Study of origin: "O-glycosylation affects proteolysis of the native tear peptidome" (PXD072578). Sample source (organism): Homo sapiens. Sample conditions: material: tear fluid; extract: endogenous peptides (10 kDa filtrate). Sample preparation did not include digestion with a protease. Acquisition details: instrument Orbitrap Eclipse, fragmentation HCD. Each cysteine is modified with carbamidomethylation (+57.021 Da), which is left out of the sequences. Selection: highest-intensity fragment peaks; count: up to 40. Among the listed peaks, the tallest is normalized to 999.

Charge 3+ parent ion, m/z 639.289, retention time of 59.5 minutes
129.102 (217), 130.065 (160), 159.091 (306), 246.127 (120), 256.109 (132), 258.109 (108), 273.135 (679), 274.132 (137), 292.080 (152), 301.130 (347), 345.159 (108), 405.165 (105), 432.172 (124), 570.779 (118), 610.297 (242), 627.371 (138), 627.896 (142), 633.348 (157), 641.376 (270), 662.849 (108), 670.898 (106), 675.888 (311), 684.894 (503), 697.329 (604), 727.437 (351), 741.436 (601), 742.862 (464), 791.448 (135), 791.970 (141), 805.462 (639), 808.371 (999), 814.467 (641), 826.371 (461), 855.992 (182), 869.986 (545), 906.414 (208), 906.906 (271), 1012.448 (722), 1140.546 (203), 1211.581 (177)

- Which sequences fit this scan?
    NWMCLAKWESGYNTR (99%)

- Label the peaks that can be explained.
  y5 610.297, y6 +S 697.329, y7 +E 826.371, y8 +W 1012.448, y9 +K 1140.546, y9++ 570.779, y10 +A 1211.581, y12++ +CL 742.862, y13++ +M 808.371, b2 +NW 301.130, b3 +M 432.172, a2 273.135, int(MC) 292.080, int(CLA) 345.159, int(MCL) 405.165, Imm-W 159.091

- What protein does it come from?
  Lysozyme C (LYZ, P61626), residues 45 to 59.